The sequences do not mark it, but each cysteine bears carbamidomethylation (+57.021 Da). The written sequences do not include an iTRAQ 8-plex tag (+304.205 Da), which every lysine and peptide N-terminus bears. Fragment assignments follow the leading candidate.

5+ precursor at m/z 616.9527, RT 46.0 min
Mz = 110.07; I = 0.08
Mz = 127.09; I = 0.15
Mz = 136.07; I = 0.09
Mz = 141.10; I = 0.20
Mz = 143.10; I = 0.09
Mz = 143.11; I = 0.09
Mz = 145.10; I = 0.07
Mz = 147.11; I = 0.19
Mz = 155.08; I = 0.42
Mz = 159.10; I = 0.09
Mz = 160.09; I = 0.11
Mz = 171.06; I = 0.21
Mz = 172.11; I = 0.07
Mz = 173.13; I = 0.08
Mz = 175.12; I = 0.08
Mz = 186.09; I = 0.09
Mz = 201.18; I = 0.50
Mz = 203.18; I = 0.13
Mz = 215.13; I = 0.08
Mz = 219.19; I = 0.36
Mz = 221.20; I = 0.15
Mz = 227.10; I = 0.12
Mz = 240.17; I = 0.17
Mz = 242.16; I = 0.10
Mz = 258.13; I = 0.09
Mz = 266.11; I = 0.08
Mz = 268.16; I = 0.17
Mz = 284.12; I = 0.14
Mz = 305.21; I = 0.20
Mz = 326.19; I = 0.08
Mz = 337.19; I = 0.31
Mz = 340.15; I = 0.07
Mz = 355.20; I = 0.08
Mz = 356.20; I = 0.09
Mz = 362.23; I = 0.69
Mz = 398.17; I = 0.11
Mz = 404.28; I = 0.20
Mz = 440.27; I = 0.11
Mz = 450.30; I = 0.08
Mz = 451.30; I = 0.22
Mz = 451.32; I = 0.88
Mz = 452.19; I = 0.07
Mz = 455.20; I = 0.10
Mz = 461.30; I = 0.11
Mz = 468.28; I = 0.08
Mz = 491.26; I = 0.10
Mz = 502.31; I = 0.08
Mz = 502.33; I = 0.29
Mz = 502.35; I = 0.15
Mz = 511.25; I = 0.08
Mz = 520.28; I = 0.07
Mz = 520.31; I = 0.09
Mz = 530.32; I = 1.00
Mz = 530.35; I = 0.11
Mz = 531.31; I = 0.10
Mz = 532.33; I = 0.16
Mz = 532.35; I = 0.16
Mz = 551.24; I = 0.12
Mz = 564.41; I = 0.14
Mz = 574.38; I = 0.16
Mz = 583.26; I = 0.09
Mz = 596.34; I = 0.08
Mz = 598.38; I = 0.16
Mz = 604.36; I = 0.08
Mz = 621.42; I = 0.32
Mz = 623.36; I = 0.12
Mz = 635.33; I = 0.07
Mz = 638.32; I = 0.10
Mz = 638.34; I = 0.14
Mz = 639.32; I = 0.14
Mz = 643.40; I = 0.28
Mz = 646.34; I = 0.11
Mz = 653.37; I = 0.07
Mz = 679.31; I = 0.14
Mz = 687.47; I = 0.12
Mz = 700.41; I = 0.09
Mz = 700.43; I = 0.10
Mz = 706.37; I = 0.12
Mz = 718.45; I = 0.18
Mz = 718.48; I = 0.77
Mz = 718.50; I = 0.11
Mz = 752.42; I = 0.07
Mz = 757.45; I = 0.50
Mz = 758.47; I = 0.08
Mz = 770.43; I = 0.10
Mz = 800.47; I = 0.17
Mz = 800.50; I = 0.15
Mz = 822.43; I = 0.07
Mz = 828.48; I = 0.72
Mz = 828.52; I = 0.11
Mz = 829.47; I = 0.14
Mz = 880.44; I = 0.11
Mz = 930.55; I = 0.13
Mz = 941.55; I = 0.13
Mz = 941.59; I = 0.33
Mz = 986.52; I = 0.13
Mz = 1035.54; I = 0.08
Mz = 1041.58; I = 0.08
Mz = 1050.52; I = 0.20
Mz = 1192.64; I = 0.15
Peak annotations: 530.32 (b3); 451.32 (y1); 718.48 (y4); 828.48 (b7); 362.23 (b1); 757.45 (b6); 941.59 (b8); 621.42 (y3); 502.33 (a3); 643.40 (b4); 268.16 (internal-LPG); 564.41 (y2); 284.12 (internal-GPE); 398.17 (internal-PEGN); 700.43 (b5); 186.09 (internal-GGA); 266.11 (internal-GPE-H2O); 355.20 (internal-PGIS); 468.28 (internal-PGISI); 511.25 (internal-PEGNL); 596.34 (internal-PGISIQ)
Best match: GPAIGGALPGISIQGPEGNLQMPGIK (highly likely)
Chemical formula: C123[13C]14H230N36[15N]2O39S | Calculated mass: 3079.7313 Da | Precursor mass error: -1.4 ppm | Matched intensity: 40% | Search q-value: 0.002 | Neutral mass: 3079.727 Da | Stretches of unproven order: P2-A3, P9-M22

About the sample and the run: The biological source of the sample is Mus musculus. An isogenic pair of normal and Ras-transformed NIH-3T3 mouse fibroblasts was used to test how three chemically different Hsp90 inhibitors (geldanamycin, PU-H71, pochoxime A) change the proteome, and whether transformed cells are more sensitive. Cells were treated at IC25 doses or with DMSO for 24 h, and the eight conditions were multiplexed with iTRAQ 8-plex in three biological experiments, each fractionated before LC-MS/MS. Digestion of the proteins employed trypsin. Tandem mass spectra were obtained on TripleTOF 5600.